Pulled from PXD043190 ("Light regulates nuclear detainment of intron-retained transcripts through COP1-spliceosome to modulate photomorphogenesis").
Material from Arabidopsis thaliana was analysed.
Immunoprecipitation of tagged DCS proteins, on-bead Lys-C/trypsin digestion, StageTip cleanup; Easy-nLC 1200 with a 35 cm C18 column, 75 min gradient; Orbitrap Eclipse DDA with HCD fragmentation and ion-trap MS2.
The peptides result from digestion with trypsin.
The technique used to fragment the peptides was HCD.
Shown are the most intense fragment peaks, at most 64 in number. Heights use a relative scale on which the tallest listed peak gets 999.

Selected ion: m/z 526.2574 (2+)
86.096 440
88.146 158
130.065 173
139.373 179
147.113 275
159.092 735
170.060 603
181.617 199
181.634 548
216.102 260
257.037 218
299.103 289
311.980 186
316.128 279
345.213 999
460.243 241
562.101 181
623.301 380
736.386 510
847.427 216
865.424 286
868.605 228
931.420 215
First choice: WEIYDPTK (near certain, 99%)
Mods: none
Elemental formula: C50H70N10O15
Error: -1.9 ppm
Cleavages seen: 6 of 7
Protein: Protein XAP5 CIRCADIAN TIMEKEEPER (XCT, Q8H110)
Residues: 320-327
Organism: Arabidopsis thaliana
Residues whose order the peaks leave open: P6-T7
Interpreted peaks:
m/z 86.096: L/I immonium
m/z 147.113: y1
m/z 159.092: W immonium
m/z 316.128: b2
m/z 345.213: y3
m/z 460.243: y4
m/z 623.301: y5
m/z 736.386: y6
m/z 865.424: y7